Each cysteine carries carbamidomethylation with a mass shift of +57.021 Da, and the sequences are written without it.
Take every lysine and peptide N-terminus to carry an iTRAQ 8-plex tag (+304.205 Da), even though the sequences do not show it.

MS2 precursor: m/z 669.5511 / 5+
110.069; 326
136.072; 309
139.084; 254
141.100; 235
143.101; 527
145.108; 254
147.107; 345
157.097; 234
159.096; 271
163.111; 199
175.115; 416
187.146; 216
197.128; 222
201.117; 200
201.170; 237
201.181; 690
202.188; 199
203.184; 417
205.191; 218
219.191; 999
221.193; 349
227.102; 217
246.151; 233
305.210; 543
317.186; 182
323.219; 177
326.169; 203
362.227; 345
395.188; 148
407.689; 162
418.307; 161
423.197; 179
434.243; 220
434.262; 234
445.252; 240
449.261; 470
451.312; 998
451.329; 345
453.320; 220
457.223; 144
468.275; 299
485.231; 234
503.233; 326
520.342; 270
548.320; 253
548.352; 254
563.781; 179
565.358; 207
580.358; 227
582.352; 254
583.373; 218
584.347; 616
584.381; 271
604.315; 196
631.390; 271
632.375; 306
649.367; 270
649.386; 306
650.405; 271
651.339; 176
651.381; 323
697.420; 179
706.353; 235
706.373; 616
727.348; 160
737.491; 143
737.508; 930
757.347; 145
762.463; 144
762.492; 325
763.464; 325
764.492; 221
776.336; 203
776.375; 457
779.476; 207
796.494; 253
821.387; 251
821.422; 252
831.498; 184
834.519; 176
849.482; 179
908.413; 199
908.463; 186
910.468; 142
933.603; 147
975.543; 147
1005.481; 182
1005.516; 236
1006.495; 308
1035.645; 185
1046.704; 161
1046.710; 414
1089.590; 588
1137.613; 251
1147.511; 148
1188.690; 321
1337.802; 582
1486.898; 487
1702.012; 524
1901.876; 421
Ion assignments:
  175.115 y1+ +R
  246.151 y2+ +A
  317.186 y3+ +A
  445.252 y4+ +Q
  706.373 y7+ +GGF
  821.387 y8+ +D
  908.413 y9+ +S
  1005.481 y10+ +P
  503.233 y10++
  737.508 b1+ +K
  1046.710 b4+ +PVL
  1486.898 b8+
  779.476 b9++ +A
  110.069 immonium H
  305.210 whole tag
Ranked matches:
1. KPVLPEVDAHAASGGATEPSDGGFQAAR	strong, 90%
Monoisotopic mass: 3342.7418 Da | Precursor mass error: -6.8 ppm | Matched intensity: 19% | Cleavages seen: 12 of 27 | Measured neutral mass: 3342.719 Da | Order not fixed by the main ion series: P2-L4, P5-D8, H10-E18, G22-F24

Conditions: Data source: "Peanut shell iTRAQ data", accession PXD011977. The sample is from Arachis hypogaea. iTRAQ-labelled peptides pooled, fractionated by high-pH (pH 9.8) reversed-phase HPLC on a Prominence system, fractions analysed on a TripleTOF 5600. Proteins were proteolysed with trypsin. Acquisition instrument: TripleTOF 5600.